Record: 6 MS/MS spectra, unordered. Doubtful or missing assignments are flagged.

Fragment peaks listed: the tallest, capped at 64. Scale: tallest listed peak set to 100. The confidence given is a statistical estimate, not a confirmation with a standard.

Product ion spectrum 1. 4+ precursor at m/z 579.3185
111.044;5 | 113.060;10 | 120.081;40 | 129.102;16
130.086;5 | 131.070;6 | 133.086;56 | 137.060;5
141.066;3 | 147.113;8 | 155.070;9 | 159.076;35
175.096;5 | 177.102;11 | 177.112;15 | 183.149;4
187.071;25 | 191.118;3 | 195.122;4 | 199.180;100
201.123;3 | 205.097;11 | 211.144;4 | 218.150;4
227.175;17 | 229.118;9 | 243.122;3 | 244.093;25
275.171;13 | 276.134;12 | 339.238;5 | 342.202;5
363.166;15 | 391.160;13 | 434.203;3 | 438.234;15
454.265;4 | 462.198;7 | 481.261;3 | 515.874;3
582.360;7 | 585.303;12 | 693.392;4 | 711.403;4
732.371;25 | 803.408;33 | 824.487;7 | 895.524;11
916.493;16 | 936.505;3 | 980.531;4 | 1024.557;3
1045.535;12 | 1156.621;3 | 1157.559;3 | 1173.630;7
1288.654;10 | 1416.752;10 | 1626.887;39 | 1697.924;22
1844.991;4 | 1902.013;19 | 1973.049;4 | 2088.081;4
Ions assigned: 147.11 = y1 +K; 218.15 = y2 +A; 275.17 = y3 +G; 438.23 = y4 +Y; 585.30 = y5 +F; 732.37 = y6 +F; 803.41 = y7 +A; 916.49 = y8 +I; 1045.54 = y9 +E; 1173.63 = y10 +K; 1288.65 = y11 +D; 1416.75 = y12 +K; 1626.89 = y14 +PL; 1697.92 = y15 +A; 1844.99 = y16 +F; 1902.01 = y17 +G; 1973.05 = y18 +A; 2088.08 = y19 +D; 227.18 = b2 +LI; 342.20 = b3 +D; 129.10 = y1-H2O; 130.09 = y1-NH3; 201.12 = y2-NH3; 199.18 = a2; 159.08 = internal DA-CO; 177.10 = internal GF-CO; 183.15 = internal PL-CO; 187.07 = internal DA; 205.10 = internal GF; 211.14 = internal PL; 229.12 = internal ID; 244.09 = internal DAG; 276.13 = internal AGF; 339.24 = internal PLK; 391.16 = internal DAGF; 454.27 = internal PLKD; 582.36 = internal PLKDK; 711.40 = internal PLKDKE; 120.08 = imm(F)
Best match: LIDAGFAPLKDKEIAFFYGAK, 99%

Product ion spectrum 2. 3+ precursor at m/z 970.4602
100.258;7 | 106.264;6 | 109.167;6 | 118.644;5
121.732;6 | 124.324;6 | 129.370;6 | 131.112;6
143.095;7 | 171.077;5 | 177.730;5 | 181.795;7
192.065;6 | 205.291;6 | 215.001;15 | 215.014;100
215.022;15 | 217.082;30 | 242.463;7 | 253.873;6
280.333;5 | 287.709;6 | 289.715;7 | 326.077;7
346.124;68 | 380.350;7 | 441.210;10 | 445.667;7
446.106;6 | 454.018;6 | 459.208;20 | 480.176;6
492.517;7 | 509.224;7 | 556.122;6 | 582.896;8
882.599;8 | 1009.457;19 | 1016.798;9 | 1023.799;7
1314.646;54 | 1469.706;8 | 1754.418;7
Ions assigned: 1314.65 = y11; 217.08 = b2 +SE; 346.12 = b3 +E; 459.21 = b4 +L; 1009.46 = b9-H2O; 441.21 = internal PNQT
Best match: SEELQPNQTPVQEDPKFGFNNYAEK, 60%

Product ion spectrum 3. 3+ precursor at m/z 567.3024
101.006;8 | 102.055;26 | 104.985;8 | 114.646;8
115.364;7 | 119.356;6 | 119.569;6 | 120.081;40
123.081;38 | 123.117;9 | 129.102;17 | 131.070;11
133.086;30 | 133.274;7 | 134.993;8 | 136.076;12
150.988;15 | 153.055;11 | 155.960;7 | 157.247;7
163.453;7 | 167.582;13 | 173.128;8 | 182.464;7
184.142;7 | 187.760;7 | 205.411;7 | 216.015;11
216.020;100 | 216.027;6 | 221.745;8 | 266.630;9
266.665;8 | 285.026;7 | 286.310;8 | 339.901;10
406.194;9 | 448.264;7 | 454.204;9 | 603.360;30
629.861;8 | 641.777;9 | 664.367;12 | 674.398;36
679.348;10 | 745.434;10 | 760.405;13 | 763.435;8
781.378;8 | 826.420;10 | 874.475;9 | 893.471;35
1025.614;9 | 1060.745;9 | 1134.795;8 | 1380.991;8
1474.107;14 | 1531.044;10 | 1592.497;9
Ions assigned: 679.35 = y5; 826.42 = y6 +F; 603.36 = b5; 674.40 = b6 +A; 745.43 = b7 +A; 874.48 = b8 +E; 129.10 = y1-H2O; 102.06 = imm(E); 120.08 = imm(F); 136.08 = imm(Y)
Best match: RYVALAAEFDNFRK, 90%

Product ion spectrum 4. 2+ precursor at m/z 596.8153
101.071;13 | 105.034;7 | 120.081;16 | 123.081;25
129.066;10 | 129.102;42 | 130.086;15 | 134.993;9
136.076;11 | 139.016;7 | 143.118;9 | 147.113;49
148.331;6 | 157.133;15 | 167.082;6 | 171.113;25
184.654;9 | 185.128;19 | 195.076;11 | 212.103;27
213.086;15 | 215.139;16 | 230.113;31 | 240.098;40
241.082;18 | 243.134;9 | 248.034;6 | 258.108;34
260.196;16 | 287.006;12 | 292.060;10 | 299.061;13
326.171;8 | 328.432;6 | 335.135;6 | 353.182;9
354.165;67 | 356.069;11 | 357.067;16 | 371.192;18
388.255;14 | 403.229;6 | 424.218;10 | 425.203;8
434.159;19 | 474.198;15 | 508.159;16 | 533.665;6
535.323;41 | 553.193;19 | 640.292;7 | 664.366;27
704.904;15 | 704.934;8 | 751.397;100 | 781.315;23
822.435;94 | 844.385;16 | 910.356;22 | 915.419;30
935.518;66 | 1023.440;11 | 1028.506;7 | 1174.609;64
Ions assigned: 147.11 = y1 +K; 260.20 = y2 +L; 388.26 = y4 +GA; 535.32 = y5 +F; 664.37 = y6 +E; 751.40 = y7 +S; 822.44 = y8 +A; 935.52 = y9 +L; 258.11 = b2 +QE; 371.19 = b3 +L; 129.10 = y1-H2O; 130.09 = y1-NH3; 240.10 = b2-H2O; 241.08 = b2-NH3; 353.18 = b3-H2O; 354.17 = b3-NH3; 424.22 = b4-H2O; 425.20 = b4-NH3; 640.29 = b6-H2O; 844.39 = b8-H2O; 915.42 = b9-H2O; 1028.51 = b10-H2O; 101.07 = a1; 230.11 = a2; 129.07 = internal GA; 157.13 = internal LA-CO; 185.13 = internal LA; 215.14 = internal EL-CO; 243.13 = internal EL; 120.08 = imm(F)
Best match: QELASEFGALK, 99%

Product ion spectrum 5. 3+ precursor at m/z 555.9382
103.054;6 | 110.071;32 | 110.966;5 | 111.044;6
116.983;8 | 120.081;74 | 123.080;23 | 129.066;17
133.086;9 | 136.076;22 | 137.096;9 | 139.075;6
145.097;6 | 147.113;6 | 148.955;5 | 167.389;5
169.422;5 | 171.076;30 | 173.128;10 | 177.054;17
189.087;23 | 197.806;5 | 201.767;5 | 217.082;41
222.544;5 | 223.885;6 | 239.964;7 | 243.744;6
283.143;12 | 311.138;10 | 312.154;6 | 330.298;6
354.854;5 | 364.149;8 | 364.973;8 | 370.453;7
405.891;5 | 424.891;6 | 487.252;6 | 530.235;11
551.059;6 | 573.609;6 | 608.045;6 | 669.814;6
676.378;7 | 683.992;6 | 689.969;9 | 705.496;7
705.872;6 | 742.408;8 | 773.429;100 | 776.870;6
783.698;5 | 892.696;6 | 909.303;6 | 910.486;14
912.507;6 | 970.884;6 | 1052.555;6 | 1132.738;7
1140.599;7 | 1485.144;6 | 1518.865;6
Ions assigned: 676.38 = y5; 773.43 = y6 +P; 910.49 = y7 +H; 1052.56 = y9 +AA; 217.08 = b2 +TD; 364.15 = b3 +F; 189.09 = a2; 283.14 = internal FY-CO; 311.14 = internal FY; 110.07 = imm(H); 120.08 = imm(F); 136.08 = imm(Y)
Best match: TDFYSAAHPTWLTR, 90%

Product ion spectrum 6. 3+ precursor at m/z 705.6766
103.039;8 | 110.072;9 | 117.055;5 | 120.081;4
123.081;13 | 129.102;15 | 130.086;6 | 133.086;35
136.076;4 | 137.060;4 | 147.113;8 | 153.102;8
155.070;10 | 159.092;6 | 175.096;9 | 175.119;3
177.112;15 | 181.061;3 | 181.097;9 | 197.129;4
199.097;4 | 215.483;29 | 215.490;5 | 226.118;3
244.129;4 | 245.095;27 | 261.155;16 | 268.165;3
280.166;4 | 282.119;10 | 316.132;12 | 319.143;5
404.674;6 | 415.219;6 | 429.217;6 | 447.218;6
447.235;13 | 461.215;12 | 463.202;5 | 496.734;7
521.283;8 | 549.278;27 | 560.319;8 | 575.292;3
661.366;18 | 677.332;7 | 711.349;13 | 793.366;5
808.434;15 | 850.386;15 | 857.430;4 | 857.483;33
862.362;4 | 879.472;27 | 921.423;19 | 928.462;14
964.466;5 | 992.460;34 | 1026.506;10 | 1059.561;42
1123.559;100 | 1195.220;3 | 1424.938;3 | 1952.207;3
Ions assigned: 147.11 = y1 +K; 261.16 = y2 +N; 447.24 = y3 +W; 560.32 = y4 +L; 661.37 = y5 +T; 808.43 = y6 +F; 879.47 = y7 +A; 1026.51 = y8 +M(+15.99); 1123.56 = y9 +P; 282.12 = b3 +SGH; 549.28 = b6 +PGL; 793.37 = b8 +PM(+15.99); 850.39 = b9 +G; 921.42 = b10 +A; 461.22 = b10++; 992.46 = b11 +A; 496.73 = b11++; 129.10 = y1-H2O; 130.09 = y1-NH3; 244.13 = y2-NH3; 1059.56 = y9-CH4SO; 857.43 = b10-CH4SO; 928.46 = b11-CH4SO; 521.28 = a6; 964.47 = a11; 245.10 = internal PM(+15.99); 268.17 = internal PGL; 316.13 = internal APM(+15.99); 463.20 = internal PM(+15.99)AF; 677.33 = internal PM(+15.99)AFTL; 110.07 = imm(H); 120.08 = imm(F); 159.09 = imm(W)
Best match: SGHPGLPM(+15.99)GAAPM(+15.99)AFTLWNK, 99%

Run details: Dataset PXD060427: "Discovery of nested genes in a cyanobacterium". The material is from Synechocystis sp. PCC 6803. The study combined ribosome profiling and deep proteomics to identify nested genes in the cyanobacterium Synechocystis sp. PCC 6803. FLAG-tagged proteins, including nested-gene products and their host-gene products, with sfGFP-FLAG as control, were expressed from a rhamnose-inducible plasmid and subjected to anti-FLAG co-immunoprecipitation in triplicate. enzyme=trypsin. The peptides were measured on Q Exactive HF. Where isotope peaks gave a fragment's charge, it was converted to its singly charged m/z.